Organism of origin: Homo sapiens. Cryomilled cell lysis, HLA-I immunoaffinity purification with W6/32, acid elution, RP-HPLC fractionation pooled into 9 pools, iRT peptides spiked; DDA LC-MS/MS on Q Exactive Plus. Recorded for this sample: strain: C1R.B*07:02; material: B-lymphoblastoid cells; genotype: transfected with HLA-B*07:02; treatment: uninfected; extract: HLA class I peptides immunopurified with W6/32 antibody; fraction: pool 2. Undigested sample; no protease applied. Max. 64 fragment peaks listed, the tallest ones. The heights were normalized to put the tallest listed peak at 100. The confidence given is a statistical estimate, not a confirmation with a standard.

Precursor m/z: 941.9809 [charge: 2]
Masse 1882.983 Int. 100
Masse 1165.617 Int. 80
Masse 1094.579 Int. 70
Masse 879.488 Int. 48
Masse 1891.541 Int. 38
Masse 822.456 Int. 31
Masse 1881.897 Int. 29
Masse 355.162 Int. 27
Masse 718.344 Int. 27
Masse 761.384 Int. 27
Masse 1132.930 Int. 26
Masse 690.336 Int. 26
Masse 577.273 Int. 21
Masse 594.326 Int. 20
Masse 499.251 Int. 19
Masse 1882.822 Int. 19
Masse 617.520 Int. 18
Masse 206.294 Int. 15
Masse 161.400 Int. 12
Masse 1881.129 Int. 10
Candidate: [Gln->pyro-Glu]-QKDSYIASQGPLLHTIE
Conf.: 0.90
Modifications: cyclisation to pyroglutamate on the N-terminus | Monoisotopic mass: 1881.9472 Da | Precursor error: +0.0 ppm | Bond coverage: 7 of 16 | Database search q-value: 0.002 | From protein: Receptor-type tyrosine-protein phosphatase alpha (PTPRA, P18433) | Protein positions: 599-615 | Organism: Homo sapiens | Residues the ladder does not order: Q1-D3, S4-I6, S8-Q9, P11-L13, T15-E17
Fragment matches:
- b3+, 355.162
- y4+, 499.251
- y5-H2O+, 594.326
- b6+, 718.344
- b14++, 761.384
- y7+, 822.456
- y8+, 879.488
- y10+, 1094.579
- y11+, 1165.617